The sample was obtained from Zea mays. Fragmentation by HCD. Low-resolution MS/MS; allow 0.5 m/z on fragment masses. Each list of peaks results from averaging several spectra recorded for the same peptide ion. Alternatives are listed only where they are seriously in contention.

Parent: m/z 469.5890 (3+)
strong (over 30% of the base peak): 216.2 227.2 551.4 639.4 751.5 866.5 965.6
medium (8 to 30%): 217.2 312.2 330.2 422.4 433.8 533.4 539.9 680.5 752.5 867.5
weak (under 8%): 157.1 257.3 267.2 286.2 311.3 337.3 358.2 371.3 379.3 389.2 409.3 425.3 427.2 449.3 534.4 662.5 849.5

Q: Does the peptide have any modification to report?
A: No, there is none to report.

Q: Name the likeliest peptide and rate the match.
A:
#1 SQIIVDAEEFKK (0.99)

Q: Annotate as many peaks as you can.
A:
216.2 → b_2
257.3 → y_2-H2O
311.3 → b_3-H2O
312.2 → b_3-NH3
422.4 → y_3
433.8 → y_7++
533.4 → y_4-H2O
539.9 → y_9++
551.4 → y_4
662.5 → y_5-H2O
680.5 → y_5
751.5 → y_6
752.5 → y_6 isotope
849.5 → y_7-NH3
866.5 → y_7
867.5 → y_7 isotope
965.6 → y_8